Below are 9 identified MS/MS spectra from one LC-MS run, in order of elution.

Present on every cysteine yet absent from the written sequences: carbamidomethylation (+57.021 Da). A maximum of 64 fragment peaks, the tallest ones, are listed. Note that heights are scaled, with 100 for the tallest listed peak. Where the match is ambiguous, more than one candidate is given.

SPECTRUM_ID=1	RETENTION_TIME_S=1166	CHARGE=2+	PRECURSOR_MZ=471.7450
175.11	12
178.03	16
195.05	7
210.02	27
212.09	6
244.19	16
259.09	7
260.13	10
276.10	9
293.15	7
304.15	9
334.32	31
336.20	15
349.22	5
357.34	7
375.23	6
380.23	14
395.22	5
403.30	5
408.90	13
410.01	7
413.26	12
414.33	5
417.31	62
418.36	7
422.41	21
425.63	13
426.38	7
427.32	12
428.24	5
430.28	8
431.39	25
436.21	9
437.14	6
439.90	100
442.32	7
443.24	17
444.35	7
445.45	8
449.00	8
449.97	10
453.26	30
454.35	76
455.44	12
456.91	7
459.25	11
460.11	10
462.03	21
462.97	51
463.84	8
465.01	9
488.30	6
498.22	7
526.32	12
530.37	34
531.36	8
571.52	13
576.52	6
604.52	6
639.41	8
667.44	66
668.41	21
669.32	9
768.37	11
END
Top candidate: M[+15.9949]QHLLER
Confidence in the match: 98%
Also possible: n/a
Theoretical neutral mass: 941.4753 Da; Precursor mass error: +0.2 ppm; Cleavages seen: 5 of 6
Identified fragments: 175.11 y1+; 304.15 y2+; 417.31 y3+; 530.37 y4+; 667.44 y5+; 334.32 y5++; 276.10 b2+; 413.26 b3+; 526.32 b4+; 639.41 b5+; 768.37 b6+; 259.09 b2-NH3+; 395.22 b3-H2O+; 462.97 p-H2O++; 418.36 y3+ isotope; 531.36 y4+ isotope; 668.41 y5+ isotope

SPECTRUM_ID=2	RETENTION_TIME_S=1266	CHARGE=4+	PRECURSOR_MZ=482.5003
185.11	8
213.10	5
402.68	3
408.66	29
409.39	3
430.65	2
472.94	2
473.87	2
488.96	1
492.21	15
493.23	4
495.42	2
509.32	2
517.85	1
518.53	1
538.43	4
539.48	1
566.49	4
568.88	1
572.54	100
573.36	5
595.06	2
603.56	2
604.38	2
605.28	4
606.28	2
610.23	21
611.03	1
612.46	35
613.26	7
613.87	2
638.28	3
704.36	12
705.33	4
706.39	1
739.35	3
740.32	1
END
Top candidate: VLYGRDPHHITEAQYK
Confidence in the match: 99%
Also possible: n/a
Theoretical neutral mass: 1925.9748 Da; Precursor mass error: -1.4 ppm; Cleavages seen: 6 of 15; Protein's organism: Mycobacterium tuberculosis
Identified fragments: 638.28 y5+; 739.35 y6+; 612.46 y10++; 408.66 y10+++; 572.54 y14+++; 610.23 y15+++; 213.10 b2+; 704.36 b6+; 538.43 b9++; 492.21 y4-NH3+; 185.11 a2+; 493.23 y4-NH3+ isotope; 705.33 b6+ isotope; 740.32 y6+ isotope

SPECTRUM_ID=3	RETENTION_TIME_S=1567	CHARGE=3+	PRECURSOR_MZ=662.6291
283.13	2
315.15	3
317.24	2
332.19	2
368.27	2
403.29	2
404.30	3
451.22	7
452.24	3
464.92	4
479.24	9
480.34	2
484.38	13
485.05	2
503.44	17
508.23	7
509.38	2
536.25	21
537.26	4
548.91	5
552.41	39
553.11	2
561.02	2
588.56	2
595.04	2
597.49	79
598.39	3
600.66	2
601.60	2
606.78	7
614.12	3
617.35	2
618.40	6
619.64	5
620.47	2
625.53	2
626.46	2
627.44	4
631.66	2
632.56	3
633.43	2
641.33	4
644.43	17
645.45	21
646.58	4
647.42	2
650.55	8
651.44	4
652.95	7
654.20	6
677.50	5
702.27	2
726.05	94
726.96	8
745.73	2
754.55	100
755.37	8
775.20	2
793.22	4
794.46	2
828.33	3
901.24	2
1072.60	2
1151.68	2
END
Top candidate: [-17.0265]-QGYFGPCPPAGTGTHHYR
Confidence in the match: 90%
Also possible: n/a
Theoretical neutral mass: 1984.8639 Da; Precursor mass error: +0.8 ppm; Cleavages seen: 6 of 17; Protein's organism: Mycobacterium tuberculosis
Identified fragments: 548.91 y10++; 597.49 y11++; 677.50 y12++; 726.05 y13++; 484.38 y13+++; 754.55 y14++; 503.44 y14+++; 552.41 y15+++; 479.24 b4+; 536.25 b5+; 793.22 b7+; 315.15 b3-NH3+; 480.34 b4+ isotope; 537.26 b5+ isotope

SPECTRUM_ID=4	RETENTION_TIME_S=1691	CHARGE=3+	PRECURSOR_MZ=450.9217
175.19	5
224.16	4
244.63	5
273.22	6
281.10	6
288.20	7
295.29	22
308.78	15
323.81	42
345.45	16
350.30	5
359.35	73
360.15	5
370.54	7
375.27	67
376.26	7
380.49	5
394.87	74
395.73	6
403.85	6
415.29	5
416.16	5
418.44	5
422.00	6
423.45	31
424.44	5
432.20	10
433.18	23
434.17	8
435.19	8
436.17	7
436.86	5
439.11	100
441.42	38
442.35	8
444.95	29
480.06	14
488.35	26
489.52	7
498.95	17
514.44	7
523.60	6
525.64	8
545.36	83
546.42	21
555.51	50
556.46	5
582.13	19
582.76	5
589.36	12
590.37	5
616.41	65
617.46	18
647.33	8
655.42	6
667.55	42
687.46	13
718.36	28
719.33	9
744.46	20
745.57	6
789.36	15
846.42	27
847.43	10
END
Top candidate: QLLDHGAAGLSLR
Confidence in the match: 99%
Also possible: n/a
Theoretical neutral mass: 1349.7415 Da; Precursor mass error: +1.3 ppm; Cleavages seen: 11 of 12; Protein's organism: Mycobacterium tuberculosis
Identified fragments: 175.19 y1+; 288.20 y2+; 375.27 y3+; 488.35 y4+; 545.36 y5+; 273.22 y5++; 616.41 y6+; 308.78 y6++; 687.46 y7+; 744.46 y8+; 441.42 y9++; 498.95 y10++; 555.51 y11++; 403.85 b8++; 432.20 b9++; 224.16 b2-H2O+; 647.33 b6-NH3+; 323.81 b6-H2O++; 718.36 b7-NH3+; 359.35 b7-H2O++; 394.87 b8-H2O++; 846.42 b9-NH3+; 423.45 b9-H2O++; 444.95 p-H2O+++; 376.26 y3+ isotope; 489.52 y4+ isotope; 546.42 y5+ isotope; 617.46 y6+ isotope; 719.33 b7-NH3+ isotope; 745.57 y8+ isotope; 847.43 b9-NH3+ isotope

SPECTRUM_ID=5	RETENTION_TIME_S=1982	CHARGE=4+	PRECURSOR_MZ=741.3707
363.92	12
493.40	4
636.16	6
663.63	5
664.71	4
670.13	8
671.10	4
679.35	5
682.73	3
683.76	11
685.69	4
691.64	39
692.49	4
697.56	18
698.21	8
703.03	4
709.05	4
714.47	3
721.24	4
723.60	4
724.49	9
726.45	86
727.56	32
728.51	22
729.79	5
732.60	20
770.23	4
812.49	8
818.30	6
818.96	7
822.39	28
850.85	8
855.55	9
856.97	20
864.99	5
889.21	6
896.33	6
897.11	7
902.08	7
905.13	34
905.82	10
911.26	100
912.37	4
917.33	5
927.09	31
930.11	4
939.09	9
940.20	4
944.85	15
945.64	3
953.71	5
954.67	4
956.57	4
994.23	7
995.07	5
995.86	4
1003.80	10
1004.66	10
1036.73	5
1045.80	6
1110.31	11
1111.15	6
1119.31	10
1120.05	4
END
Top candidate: ITYDGSIADEPHFVVM[+15.9949]GGTTEPIANALK
Confidence in the match: 90%
Also possible: n/a
Theoretical neutral mass: 2961.4430 Da; Precursor mass error: +3.6 ppm; Cleavages seen: 4 of 27; Protein's organism: Mycobacterium tuberculosis
Identified fragments: 726.45 y7+; 363.92 y7++; 855.55 y8+; 956.57 y9+; 493.40 b4+; 1003.80 b19++; 1119.31 b21++; 1110.31 b21-H2O++; 727.56 y7+ isotope

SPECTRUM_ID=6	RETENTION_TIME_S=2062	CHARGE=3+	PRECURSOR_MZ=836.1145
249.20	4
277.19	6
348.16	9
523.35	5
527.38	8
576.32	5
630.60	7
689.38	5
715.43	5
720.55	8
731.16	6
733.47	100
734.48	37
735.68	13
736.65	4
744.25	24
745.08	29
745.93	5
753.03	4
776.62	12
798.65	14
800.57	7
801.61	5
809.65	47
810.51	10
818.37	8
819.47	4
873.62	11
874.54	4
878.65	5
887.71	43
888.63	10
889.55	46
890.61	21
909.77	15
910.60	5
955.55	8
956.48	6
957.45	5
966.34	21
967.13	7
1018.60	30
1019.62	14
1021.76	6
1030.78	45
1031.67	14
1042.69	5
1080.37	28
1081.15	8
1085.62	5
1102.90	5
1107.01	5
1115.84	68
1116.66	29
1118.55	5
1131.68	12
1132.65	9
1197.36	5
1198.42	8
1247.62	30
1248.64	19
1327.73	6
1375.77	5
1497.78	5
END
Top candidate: LYAVELEHYEKLEGVPLTFAGK
Confidence in the match: 99%
Also possible: n/a
Theoretical neutral mass: 2505.3155 Da; Precursor mass error: +2.4 ppm; Cleavages seen: 15 of 21; Protein's organism: Mycobacterium tuberculosis
Identified fragments: 523.35 y5+; 733.47 y7+; 889.55 y9+; 1018.60 y10+; 1131.68 y11+; 630.60 y12++; 776.62 y14++; 909.77 y16++; 966.34 y17++; 1030.78 y18++; 1080.37 y19++; 720.55 y19+++; 1115.84 y20++; 744.25 y20+++; 1197.36 y21++; 798.65 y21+++; 277.19 b2+; 348.16 b3+; 576.32 b5+; 689.38 b6+; 818.37 b7+; 955.55 b8+; 1118.55 b9+; 1247.62 b10+; 1375.77 b11+; 809.65 b13++; 887.71 b15++; 715.43 y7-H2O+; 1021.76 y18-H2O++; 878.65 b15-H2O++; 249.20 a2+; 745.08 b12++ or b19+++; 734.48 y7+ isotope; 819.47 b7+ isotope; 890.61 y9+ isotope; 956.48 b8+ isotope; 1019.62 y10+ isotope; 1132.65 y11+ isotope; 1248.64 b10+ isotope

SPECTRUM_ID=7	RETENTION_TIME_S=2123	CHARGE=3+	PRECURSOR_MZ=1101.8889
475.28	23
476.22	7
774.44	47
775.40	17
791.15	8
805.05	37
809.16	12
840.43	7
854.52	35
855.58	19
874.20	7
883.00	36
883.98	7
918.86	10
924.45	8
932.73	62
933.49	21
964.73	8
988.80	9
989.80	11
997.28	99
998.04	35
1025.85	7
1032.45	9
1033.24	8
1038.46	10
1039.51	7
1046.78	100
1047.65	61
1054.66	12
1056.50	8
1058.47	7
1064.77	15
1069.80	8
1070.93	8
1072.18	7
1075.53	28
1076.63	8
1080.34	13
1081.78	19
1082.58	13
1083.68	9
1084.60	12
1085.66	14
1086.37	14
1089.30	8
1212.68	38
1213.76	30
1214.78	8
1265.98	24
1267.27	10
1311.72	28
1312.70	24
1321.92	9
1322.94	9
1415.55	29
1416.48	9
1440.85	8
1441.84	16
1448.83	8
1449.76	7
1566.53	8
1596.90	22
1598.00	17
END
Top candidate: LDELADQLRQEHCVGVEVLPLDLADTQAR
Confidence in the match: 90%
Also possible: n/a
Theoretical neutral mass: 3302.6565 Da; Precursor mass error: -3.5 ppm; Cleavages seen: 10 of 28; Protein's organism: Mycobacterium tuberculosis
Identified fragments: 475.28 y4+; 774.44 y7+; 1212.68 y11+; 1440.85 y13+; 1596.90 y15+; 1025.85 y27+++; 1054.66 b9+; 1448.83 b12+; 805.05 b13++; 854.52 b14++; 883.00 b15++; 932.73 b16++; 1046.78 b18++; 1265.98 b22++; 1415.55 b25++; 997.28 y18++ or b17++; 1311.72 y12+ or b11+; 476.22 y4+ isotope; 775.40 y7+ isotope; 1213.76 y11+ isotope; 1449.76 b12+ isotope; 1598.00 y15+ isotope

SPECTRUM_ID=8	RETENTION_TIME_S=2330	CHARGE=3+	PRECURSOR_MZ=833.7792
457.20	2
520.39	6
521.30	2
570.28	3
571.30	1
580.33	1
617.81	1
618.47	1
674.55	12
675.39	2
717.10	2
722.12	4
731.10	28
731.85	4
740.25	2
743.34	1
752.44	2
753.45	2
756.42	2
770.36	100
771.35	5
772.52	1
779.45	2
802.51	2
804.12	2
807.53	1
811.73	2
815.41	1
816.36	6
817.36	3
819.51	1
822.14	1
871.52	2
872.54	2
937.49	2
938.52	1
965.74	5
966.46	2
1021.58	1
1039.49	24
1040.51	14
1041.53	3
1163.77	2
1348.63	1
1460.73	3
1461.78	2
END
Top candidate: HLLTDPM[+15.9949]LPAELLPADWPGAGLR
Confidence in the match: 90%
Also possible: n/a
Theoretical neutral mass: 2498.2992 Da; Precursor mass error: +6.6 ppm; Cleavages seen: 3 of 22
Identified fragments: 570.28 y6+; 1039.49 y10+; 520.39 y10++; 674.55 b12++; 1460.73 b13+; 731.10 b13++; 965.74 b17++; 722.12 b13-H2O++; 770.36 b14-H2O++; 571.30 y6+ isotope; 1040.51 y10+ isotope; 1461.78 b13+ isotope

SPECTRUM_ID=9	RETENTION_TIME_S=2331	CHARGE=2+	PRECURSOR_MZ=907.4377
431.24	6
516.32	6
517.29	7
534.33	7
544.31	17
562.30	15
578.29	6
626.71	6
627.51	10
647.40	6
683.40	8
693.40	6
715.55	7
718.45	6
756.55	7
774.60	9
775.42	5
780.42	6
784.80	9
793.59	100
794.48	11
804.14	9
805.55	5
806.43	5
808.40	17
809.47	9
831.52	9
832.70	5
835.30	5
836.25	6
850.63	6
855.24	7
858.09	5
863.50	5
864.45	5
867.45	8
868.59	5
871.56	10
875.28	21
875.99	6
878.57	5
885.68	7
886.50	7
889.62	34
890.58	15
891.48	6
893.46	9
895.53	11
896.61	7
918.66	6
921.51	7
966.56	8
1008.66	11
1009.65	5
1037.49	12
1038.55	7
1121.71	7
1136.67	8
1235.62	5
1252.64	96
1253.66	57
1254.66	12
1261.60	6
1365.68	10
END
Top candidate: FTAELPFSLDDFQQR
Confidence in the match: 99%
Also possible: n/a
Theoretical neutral mass: 1812.8683 Da; Precursor mass error: -4.1 ppm; Cleavages seen: 7 of 14; Protein's organism: Mycobacterium tuberculosis
Identified fragments: 578.29 y4+; 693.40 y5+; 808.40 y6+; 921.51 y7+; 1008.66 y8+; 1252.64 y10+; 1365.68 y11+; 683.40 y11++; 562.30 b5+; 806.43 b7+; 893.46 b8+; 1121.71 b10+; 1235.62 y10-NH3+; 774.60 y13-H2O++; 544.31 b5-H2O+; 534.33 a5+; 809.47 y6+ isotope; 1009.65 y8+ isotope; 1253.66 y10+ isotope

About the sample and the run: Organism(s): Mycobacterium tuberculosis variant bovis BCG. Conditions of this sample: strain: BCG; material: membrane vesicles; extract: SDS-PAGE in-gel tryptic digest. Proteolysis was carried out with trypsin. Source instrument: LTQ Orbitrap Velos Pro. The fragment scans are low resolution (about ±0.5 m/z).